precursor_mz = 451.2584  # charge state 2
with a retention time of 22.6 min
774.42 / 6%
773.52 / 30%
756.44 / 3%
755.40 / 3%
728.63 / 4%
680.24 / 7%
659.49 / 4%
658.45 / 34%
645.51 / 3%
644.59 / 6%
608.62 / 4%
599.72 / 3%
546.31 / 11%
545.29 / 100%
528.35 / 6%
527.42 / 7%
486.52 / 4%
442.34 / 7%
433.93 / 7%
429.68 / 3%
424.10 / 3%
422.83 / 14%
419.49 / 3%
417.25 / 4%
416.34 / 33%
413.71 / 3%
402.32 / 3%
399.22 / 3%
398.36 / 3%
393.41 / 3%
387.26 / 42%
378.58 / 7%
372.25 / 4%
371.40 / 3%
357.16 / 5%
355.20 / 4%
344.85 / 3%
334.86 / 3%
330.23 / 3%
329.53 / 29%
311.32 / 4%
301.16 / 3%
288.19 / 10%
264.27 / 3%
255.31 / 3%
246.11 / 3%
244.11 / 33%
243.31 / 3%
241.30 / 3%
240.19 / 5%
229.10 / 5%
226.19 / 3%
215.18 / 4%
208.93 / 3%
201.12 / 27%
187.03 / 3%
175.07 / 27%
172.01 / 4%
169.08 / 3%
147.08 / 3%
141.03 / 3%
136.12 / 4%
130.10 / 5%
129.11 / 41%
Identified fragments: 545.29: y(4), 387.26: y(6)^2, 129.11: b(2), 658.45: y(5), 244.11: b(3), 416.34: y(3), 773.52: y(6), 329.53: y(5)^2, 175.07: y(1), 422.83: y(7)^2, 546.31: y(4) M+1, 288.19: y(2), 527.42: y(4)-H2O, 774.42: y(6) M+1, 357.16: b(4), 659.49: y(5) M+1, 417.25: y(3) M+1, 756.44: y(6)-NH3, 226.19: b(3)-H2O
Best hit: GADIEKLR
Reliability: 0.99
Modified residues: none
Measured neutral mass: 900.502 Da
Order taken from the database: none

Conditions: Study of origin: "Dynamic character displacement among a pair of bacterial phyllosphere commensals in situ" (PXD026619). Species listed for the study: Rhizobium sp. Leaf68 and Sphingomonas sp. Leaf257. Protease: trypsin. How were the spectra acquired? On Orbitrap Fusion, using HCD. Fragments were measured at unit resolution, so match them within 0.5 m/z.